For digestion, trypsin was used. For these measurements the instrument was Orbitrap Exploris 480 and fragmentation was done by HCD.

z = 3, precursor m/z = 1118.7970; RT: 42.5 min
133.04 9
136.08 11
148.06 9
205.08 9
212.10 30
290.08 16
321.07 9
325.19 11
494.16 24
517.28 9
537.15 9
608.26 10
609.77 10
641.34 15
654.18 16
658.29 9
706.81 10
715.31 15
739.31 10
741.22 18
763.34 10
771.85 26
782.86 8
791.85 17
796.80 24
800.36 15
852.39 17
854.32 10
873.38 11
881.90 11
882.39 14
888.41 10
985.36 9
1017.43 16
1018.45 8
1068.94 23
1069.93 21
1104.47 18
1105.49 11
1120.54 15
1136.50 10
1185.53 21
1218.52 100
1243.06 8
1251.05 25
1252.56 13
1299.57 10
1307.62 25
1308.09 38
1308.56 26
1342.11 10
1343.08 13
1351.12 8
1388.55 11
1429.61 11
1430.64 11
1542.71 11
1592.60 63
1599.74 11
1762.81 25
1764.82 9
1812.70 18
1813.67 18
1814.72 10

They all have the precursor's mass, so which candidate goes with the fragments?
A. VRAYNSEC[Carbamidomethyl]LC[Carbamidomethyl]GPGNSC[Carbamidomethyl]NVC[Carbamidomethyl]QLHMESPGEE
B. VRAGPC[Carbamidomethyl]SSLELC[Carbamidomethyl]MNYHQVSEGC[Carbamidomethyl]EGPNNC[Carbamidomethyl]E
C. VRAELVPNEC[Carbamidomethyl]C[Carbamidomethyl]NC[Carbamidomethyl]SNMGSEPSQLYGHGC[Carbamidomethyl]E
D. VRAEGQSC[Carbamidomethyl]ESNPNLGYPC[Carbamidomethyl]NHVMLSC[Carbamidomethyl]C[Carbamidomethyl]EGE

D - VRAEGQSC[Carbamidomethyl]ESNPNLGYPC[Carbamidomethyl]NHVMLSC[Carbamidomethyl]C[Carbamidomethyl]EGE.

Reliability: very high, 99%
Fragment ions:
m/z 148.06: y1
m/z 205.08: y2
m/z 494.16: y4
m/z 654.18: y5
m/z 741.22: y6
m/z 854.32: y7
m/z 985.36: y8
m/z 1592.60: y13
m/z 796.80: y13++
m/z 1812.70: y15
m/z 1068.94: y18++
m/z 641.34: b6
m/z 888.41: b8
m/z 1017.43: b9
m/z 1104.47: b10
m/z 1218.52: b11
m/z 609.77: b11++
m/z 658.29: b12++
m/z 1429.61: b13
m/z 715.31: b13++
m/z 1542.71: b14
m/z 771.85: b14++
m/z 1599.74: b15
m/z 800.36: b15++
m/z 1762.81: b16
m/z 881.90: b16++
m/z 1185.53: b21++
m/z 1251.05: b22++
m/z 1351.12: b24++
m/z 706.81: b13-NH3++
m/z 763.34: b14-NH3++
m/z 791.85: b15-NH3++
m/z 873.38: b16-NH3++
m/z 1342.11: b24-H2O++
m/z 212.10: internal NP
m/z 290.08: internal C[Carbamidomethyl]E
m/z 321.07: internal C[Carbamidomethyl]C[Carbamidomethyl]
m/z 325.19: internal PNL
m/z 537.15: internal SC[Carbamidomethyl]C[Carbamidomethyl]E
m/z 608.26: internal PC[Carbamidomethyl]NHV
m/z 133.04: imm C(cam)
m/z 136.08: imm Y
m/z 882.39: b16++ isotope